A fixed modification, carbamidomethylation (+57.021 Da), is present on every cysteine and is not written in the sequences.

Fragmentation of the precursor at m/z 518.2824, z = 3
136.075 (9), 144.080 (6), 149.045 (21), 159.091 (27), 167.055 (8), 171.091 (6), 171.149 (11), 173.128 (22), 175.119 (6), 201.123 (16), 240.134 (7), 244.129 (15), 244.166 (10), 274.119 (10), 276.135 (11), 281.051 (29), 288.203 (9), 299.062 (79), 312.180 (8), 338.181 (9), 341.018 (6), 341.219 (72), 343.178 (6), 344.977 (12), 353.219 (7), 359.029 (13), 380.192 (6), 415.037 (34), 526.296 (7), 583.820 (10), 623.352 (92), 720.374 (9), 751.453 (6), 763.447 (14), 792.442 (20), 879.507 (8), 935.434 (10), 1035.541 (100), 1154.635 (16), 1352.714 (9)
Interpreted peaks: none made
Best candidate: unidentified

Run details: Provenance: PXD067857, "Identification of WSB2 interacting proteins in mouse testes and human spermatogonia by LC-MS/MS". Species listed for the study: Homo sapiens and Mus musculus. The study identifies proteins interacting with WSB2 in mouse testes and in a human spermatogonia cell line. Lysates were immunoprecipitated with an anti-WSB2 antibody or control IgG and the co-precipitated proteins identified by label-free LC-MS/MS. Cleaved with trypsin. The measurements were made on Orbitrap Fusion Lumos. Fragment m/z values are singly charged equivalents where a charge could be assigned, and as recorded otherwise.